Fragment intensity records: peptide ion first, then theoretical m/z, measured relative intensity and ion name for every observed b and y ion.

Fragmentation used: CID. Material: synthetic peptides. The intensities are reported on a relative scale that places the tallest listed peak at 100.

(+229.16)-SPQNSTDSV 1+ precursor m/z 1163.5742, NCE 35
542.314	6	b3
622.268	2	y6
656.357	12	b4
743.389	9	b5
844.436	10	b6
847.379	38	y8
959.463	100	b7
1046.495	19	b8

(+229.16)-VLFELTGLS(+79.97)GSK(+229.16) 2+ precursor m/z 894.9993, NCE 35
329.239	2	b1
376.276	13	y1
442.323	3	b2
463.308	2	y2
520.329	7	y3
589.391	6	b3
674.342	2	y10^2
687.328	2	y4
718.434	7	b4
730.884	5	y11^2
800.412	100	y5
831.518	15	b5
857.433	6	y6
932.565	5	b6
958.481	2	y7
989.587	2	b7
1071.565	2	y8
1102.671	6	b8
1347.676	1	y10
1413.723	2	b11
1460.760	1	y11

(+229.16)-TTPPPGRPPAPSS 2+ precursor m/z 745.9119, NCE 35
290.135	3	y3
331.218	23	b1
356.193	2	y7^2
361.172	1	y4
432.266	51	b2
433.230	12	y9^2
458.225	3	y5
468.777	4	b7^2
481.756	4	y10^2
517.303	2	b8^2
529.318	1	b3
530.283	7	y11^2
555.277	22	y6
565.830	2	b9^2
580.807	1	y12^2
601.348	7	b10^2
626.371	2	b4
649.875	3	b11^2
693.391	17	b12^2
711.378	3	y7
723.424	7	b5
768.400	1	y8
780.445	2	b6
865.453	6	y9
936.546	11	b7
962.505	14	y10
1033.599	2	b8
1059.558	100	y11
1160.606	19	y12
1201.689	2	b10
1298.742	1	b11

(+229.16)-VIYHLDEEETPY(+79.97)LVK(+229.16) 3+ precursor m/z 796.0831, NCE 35
329.239	1	b1
371.726	4	b4^2
376.276	22	y1
428.268	2	b5^2
442.323	3	b2
464.759	100	y5^2
475.344	13	y2
485.782	19	b6^2
515.283	19	y6^2
550.303	16	b7^2
588.428	14	y3
605.386	7	b3
614.824	22	b8^2
679.346	73	b9^2
708.847	6	y9^2
729.869	84	b10^2
742.445	9	b4
778.396	3	b11^2
831.458	9	y4
855.529	6	b5
891.432	7	y12^2
899.911	3	b12^2
928.511	83	y5
956.453	8	b13^2
970.556	9	b6
972.963	1	y13^2
1005.987	9	b14^2
1029.558	24	y6
1099.599	5	b7
1158.601	1	y7
1228.641	8	b8
1357.684	7	b9
1458.731	16	b10

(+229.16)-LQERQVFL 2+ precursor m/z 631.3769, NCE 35
279.170	10	y2
343.254	15	b1
378.732	31	b4^2
442.761	31	b5^2
471.313	19	b2
492.295	42	b6^2
565.830	100	b7^2
600.355	33	b3
662.398	25	y5
756.457	10	b4
791.441	8	y6
884.515	4	b5
919.500	23	y7
983.584	10	b6

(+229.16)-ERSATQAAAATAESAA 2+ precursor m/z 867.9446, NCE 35
359.213	2	b1
515.314	2	b2
522.785	9	b8^2
549.251	4	y6
558.304	20	b9^2
593.823	22	b10^2
602.346	3	b3
620.289	2	y7
644.346	30	b11^2
673.383	3	b4
679.865	24	b12^2
688.842	2	y15^2
691.326	2	y8
744.386	100	b13^2
762.363	2	y9
774.431	9	b5
787.902	66	b14^2
823.421	48	b15^2
833.400	1	y10
902.489	5	b6
973.526	7	b7
1044.564	16	b8
1115.601	15	b9
1186.638	16	b10
1287.685	7	b11
1358.723	6	b12
1376.676	2	y15
1487.765	3	b13

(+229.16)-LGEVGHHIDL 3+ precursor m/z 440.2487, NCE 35
132.102	4	y1
247.129	19	y2
317.669	2	y5^2
343.254	2	b1
346.180	9	y6^2
360.213	2	y3
395.714	23	y7^2
400.276	4	b2
411.737	6	b6^2
480.267	43	b7^2
497.272	2	y4
529.318	49	b3
536.809	68	b8^2
594.322	100	b9^2
628.387	6	b4
634.331	4	y5
685.408	2	b5
691.352	15	y6
822.467	6	b6

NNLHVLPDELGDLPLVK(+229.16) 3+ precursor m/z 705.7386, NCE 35
342.177	3	b3
343.244	43	y4^2
376.276	29	y1
399.786	3	y5^2
457.300	1	y6^2
475.344	23	y2
485.810	2	y7^2
516.759	1	b9^2
542.352	2	y8^2
573.301	5	b10^2
578.305	2	b5
588.428	10	y3
601.812	7	b11^2
606.874	3	y9^2
659.325	32	b12^2
664.387	2	y10^2
685.481	100	y4
691.389	17	b6
715.867	54	b13^2
764.394	9	b14^2
769.456	2	y12^2
788.441	2	b7
798.565	3	y5
818.990	1	y13^2
820.936	19	b15^2
870.470	40	b16^2
887.519	2	y14^2
913.592	3	y6
944.061	1	y15^2
970.613	4	y7
1032.511	2	b9
1145.595	2	b10
1317.643	4	b12
1430.727	16	b13

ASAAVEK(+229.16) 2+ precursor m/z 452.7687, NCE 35
230.114	10	b3
301.151	23	b4
338.216	8	y4^2
373.734	17	y5^2
376.276	47	y1
400.219	58	b5
417.250	28	y6^2
505.318	100	y2
529.262	17	b6
604.387	37	y3
675.424	10	y4
746.461	4	y5

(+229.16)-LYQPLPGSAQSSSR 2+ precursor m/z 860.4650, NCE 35
343.254	27	b1
436.215	1	y4
438.712	1	y9^2
506.318	35	b2
564.274	3	y5
607.810	4	y12^2
634.376	91	b3
635.311	25	y6
722.343	3	y7
731.429	7	b4
779.364	6	y8
844.513	50	b5
876.417	50	y9
941.566	1	b6
989.501	5	y10
998.587	5	b7
1085.619	3	b8
1086.554	100	y11
1156.656	5	b9
1214.612	20	y12
1284.715	4	b10
1371.747	2	b11
1377.676	34	y13
1545.811	5	b13

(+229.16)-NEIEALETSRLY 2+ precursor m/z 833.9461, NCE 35
295.165	2	y2
344.213	22	b1
441.240	2	y7^2
451.266	4	y3
473.256	65	b2
538.298	8	y4
541.280	1	y9^2
586.340	32	b3
597.822	15	y10^2
639.346	59	y5
686.867	84	b10^2
715.382	76	b4
743.409	100	b11^2
768.389	21	y6
786.419	58	b5
881.473	18	y7
899.504	50	b6
952.510	67	y8
1028.546	71	b7
1081.552	41	y9
1129.594	13	b8
1194.636	49	y10
1216.626	4	b9
1323.679	17	y11

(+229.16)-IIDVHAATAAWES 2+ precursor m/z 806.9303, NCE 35
343.254	2	b1
421.172	2	y3
439.768	9	b6^2
456.338	2	b2
475.287	11	b7^2
525.811	11	b8^2
561.329	11	b9^2
563.246	2	y5
571.365	26	b3
596.848	82	b10^2
635.807	1	y12^2
664.294	3	y6
670.434	12	b4
689.888	27	b11^2
735.331	2	y7
754.409	100	b12^2
878.530	7	b6
943.427	2	y9
949.567	8	b7
1042.495	7	y10
1050.615	3	b8
1121.652	3	b9
1192.689	7	b10

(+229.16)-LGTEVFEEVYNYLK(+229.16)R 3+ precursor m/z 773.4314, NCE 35
343.254	19	b1
400.276	9	b2
404.766	9	y4^2
461.787	7	y5^2
501.323	9	b3
532.377	9	y2
543.319	16	y6^2
592.853	58	y7^2
630.366	46	b4
645.461	18	y3
657.374	58	y8^2
721.896	21	y9^2
729.434	81	b5
795.430	16	y10^2
808.524	18	y4
844.964	25	y11^2
876.503	33	b6
909.485	21	y12^2
922.567	26	y5
960.009	21	y13^2
988.520	60	y14^2
1005.545	39	b7
1072.588	100	b14^2
1085.630	37	y6
1134.588	65	b8
1184.699	9	y7
1233.656	25	b9
1313.741	9	y8
1396.720	5	b10
1442.784	7	y9
1510.763	5	b11
1589.853	9	y10
1673.826	2	b12
1688.921	2	y11
1786.910	4	b13